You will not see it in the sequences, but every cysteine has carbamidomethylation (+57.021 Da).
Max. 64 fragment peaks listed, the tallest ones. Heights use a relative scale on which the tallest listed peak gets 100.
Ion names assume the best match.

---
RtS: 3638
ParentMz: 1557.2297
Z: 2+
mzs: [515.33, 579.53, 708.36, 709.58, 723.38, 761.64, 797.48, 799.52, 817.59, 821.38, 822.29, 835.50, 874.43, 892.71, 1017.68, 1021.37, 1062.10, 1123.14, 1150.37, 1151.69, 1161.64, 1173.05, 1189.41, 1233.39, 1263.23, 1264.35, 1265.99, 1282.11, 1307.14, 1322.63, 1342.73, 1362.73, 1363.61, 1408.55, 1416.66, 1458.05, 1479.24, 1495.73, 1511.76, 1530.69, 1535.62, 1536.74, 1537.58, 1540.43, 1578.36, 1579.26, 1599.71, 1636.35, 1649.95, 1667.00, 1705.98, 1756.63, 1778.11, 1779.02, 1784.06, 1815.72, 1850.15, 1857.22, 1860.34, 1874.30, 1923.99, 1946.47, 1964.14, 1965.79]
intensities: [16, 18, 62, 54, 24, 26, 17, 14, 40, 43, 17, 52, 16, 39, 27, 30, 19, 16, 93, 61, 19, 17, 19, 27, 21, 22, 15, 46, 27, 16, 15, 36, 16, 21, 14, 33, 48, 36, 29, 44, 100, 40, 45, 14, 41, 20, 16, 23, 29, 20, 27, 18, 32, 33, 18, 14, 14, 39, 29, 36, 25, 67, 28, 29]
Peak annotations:
- y13, 1535.62
- y9, 1150.37
- y5, 708.36
- b8, 835.50
- y23^2, 1282.11
- y6, 821.38
- y13 M+1, 1536.74
- y7, 892.71
- y15 M+1, 1779.02
- y15, 1778.11
- y8, 1021.37
- b12-H2O, 1189.41
- y6 M+1, 822.29
- b9-H2O or y7-H2O, 874.43
Putative peptide: TGDDYVAIGADEEELGSQIEEAIYQEIR
Assignment confidence: 90%
Alternative assignments: none close
Mods: none | Calculated monoisotopic mass: 3112.4360 Da | Cleavages seen: 9 of 27 | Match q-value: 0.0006 | From protein: Transcription elongation factor A protein 1 (Tcea1, P10711) | Position in protein: 154-181 | Order taken from the database: T1-Y5, V6-I8, G9-E13, E14-L15, G16-I19, Y24-R28

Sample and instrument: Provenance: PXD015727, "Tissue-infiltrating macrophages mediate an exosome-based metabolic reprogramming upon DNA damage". Material from Mus musculus was analysed. Recorded for this sample: run type: fraction series; material: bone marrow-derived macrophage conditioned medium; medium: serum-free medium; time: 24 hours culture; extract: SDS-PAGE gel slices, in-gel trypsin digest. The protease used was trypsin. The mass spectrometer was LTQ Orbitrap. Low-resolution MS/MS; allow 0.5 m/z on fragment masses.